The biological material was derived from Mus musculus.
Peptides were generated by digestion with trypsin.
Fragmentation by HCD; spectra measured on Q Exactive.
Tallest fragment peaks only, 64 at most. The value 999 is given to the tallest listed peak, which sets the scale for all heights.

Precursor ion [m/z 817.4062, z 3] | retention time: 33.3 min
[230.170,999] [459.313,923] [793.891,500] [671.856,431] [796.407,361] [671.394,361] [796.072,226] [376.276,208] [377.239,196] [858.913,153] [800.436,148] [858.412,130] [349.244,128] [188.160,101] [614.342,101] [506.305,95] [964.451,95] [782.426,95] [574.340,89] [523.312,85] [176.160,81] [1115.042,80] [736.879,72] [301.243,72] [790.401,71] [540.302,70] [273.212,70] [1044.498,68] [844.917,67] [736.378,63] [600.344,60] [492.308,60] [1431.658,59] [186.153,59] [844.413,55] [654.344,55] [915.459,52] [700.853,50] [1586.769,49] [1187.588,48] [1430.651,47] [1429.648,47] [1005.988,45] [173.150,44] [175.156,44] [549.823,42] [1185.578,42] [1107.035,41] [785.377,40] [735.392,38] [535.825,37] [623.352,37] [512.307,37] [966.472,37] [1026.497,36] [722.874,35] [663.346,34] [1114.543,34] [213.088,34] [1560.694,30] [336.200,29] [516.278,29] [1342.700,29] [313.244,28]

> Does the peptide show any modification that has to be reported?
Yes, it carries a TMT 6/10/11-plex tag on the N-terminus, a TMT 6/10/11-plex tag on K4, oxidation on M13 and a TMT 6/10/11-plex tag on K14.

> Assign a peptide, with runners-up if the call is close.
[TMT6plex]-FYNK[TMT6plex]SEDEDEPDM[Oxidation]K[TMT6plex], near certain

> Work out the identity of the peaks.
230.170 → tag ion
459.313 → y2-CH4SO
793.891 → b9²⁺
671.856 → b7²⁺
796.407 → parent-CH4SO³⁺ 13C
671.394 → y4-CH4SO
796.072 → parent-CH4SO³⁺
376.276 → y1
377.239 → b1
858.913 → b10²⁺ 13C
800.436 → y5-CH4SO
858.412 → b10²⁺
349.244 → a1
614.342 → b6²⁺
506.305 → b4²⁺
964.451 → b12²⁺
574.340 → y3-CH4SO
523.312 → y2
736.879 → b8²⁺ 13C
540.302 → b2
1044.498 → y7-CH4SO
736.378 → b8²⁺
654.344 → b3
915.459 → y6-CH4SO
1586.769 → b9
549.823 → b5²⁺
785.377 → b9-NH3²⁺
735.392 → y4
512.307 → a2
663.346 → b7-NH3²⁺
1342.700 → b7